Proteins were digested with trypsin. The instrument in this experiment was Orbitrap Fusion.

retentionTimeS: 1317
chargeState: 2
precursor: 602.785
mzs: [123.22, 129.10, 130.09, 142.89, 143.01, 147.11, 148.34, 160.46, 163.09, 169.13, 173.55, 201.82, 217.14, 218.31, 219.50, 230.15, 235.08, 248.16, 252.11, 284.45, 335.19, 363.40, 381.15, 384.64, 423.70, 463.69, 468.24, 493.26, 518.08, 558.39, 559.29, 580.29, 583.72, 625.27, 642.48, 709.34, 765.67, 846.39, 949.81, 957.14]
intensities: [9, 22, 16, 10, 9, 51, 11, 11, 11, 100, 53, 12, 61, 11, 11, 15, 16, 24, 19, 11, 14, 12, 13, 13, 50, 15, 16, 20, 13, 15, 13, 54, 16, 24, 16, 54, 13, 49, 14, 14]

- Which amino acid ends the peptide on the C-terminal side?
  Lysine, K.

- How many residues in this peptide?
  Residue count: 11.

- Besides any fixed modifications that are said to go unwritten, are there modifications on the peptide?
  The answer is no.

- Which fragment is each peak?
  y1: 147.11
y2: 248.16
y3: 335.19
y5: 493.26
y6: 580.29
y7: 709.34
y8: 846.39
y8++: 423.70
b5: 625.27
y1-H2O: 129.10
y1-NH3: 130.09
y2-H2O: 230.15
a2: 217.14
int. NH: 252.11
int. NHE: 381.15

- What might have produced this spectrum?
  LMNHESSASTK
Est. probability: 99%

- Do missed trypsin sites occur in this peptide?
  Missed sites: 0.

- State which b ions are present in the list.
  b5.